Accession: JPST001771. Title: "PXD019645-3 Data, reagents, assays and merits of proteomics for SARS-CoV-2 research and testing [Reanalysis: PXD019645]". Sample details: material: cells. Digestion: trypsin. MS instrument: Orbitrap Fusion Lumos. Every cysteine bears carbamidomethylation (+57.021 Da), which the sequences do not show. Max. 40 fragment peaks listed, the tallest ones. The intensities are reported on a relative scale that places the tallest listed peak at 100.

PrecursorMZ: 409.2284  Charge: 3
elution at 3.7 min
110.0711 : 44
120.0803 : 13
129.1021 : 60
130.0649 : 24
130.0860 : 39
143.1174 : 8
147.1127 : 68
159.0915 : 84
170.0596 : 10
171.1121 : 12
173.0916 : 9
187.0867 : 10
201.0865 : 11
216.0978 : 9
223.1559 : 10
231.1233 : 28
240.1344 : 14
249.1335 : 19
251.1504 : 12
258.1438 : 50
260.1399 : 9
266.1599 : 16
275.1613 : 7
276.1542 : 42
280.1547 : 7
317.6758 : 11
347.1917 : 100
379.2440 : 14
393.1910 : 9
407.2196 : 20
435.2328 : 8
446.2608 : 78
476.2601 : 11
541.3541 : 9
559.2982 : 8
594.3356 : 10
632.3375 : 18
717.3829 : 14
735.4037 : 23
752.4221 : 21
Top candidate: KHINTWVAEK 0.99
Mods: none | Elemental formula: C56H88N16O15 | Theoretical neutral mass: 1224.6615 Da | Error: +1.5 ppm | Matched intensity: 75% | Bonds covered: 7 of 9 | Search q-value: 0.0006 | Neutral mass: 1224.663 Da
Assignments:
147.1127  y1
276.1542  y2
347.1917  y3
446.2608  y4
632.3375  y5
266.1599  b2
379.2440  b3
594.3356  b5
129.1021  y1-H2O
130.0860  y1-NH3
258.1438  y2-H2O
249.1335  b2-NH3
476.2601  b4-NH3
143.1174  VA-CO internal
171.1121  VA internal
173.0916  AE-CO internal
201.0865  AE internal
216.0978  NT internal
223.1559  HI-CO internal
251.1504  HI internal
110.0711  immonium H
159.0915  immonium W